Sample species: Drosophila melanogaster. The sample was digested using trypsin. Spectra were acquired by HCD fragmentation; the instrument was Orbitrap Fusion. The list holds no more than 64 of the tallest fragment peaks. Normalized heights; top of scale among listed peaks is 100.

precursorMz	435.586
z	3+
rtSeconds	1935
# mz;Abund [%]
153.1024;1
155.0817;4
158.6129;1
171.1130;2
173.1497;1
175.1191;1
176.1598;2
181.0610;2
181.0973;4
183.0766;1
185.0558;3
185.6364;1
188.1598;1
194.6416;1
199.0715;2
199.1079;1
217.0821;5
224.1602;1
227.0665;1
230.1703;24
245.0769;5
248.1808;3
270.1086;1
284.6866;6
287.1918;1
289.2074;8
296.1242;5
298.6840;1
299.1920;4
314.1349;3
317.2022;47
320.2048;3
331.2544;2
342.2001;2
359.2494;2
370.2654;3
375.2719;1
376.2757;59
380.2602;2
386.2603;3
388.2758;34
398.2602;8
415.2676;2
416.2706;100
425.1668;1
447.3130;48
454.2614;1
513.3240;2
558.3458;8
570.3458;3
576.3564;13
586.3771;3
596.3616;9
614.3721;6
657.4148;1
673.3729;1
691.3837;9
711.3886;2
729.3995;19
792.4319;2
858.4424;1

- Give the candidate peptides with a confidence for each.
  {"[TMT6plex]-SVPTDEAK[TMT6plex]": "99%"}

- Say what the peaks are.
  171.1130 PT-CO internal, 181.0973 PT-H2O internal, 199.0715 TD-H2O internal, 199.1079 PT internal, 217.0821 TD internal, 224.1602 y2++, 227.0665 DE-H2O internal, 230.1703 whole tag, 245.0769 DE internal, 289.2074 a1+, 296.1242 PTD-H2O internal, 314.1349 PTD internal, 317.2022 b1+, 359.2494 y1-NH3+, 376.2757 y1+, 388.2758 a2+, 398.2602 b2-H2O+, 416.2706 b2+, 447.3130 y2+, 513.3240 b3+, 558.3458 y3-H2O+, 576.3564 y3+, 586.3771 a4+, 596.3616 b4-H2O+, 614.3721 b4+, 673.3729 y4-H2O+, 691.3837 y4+, 711.3886 b5-H2O+, 729.3995 b5+, 792.4319 y5+, 858.4424 b6+

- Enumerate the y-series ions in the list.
  y1, y2, y3, y4 and y5.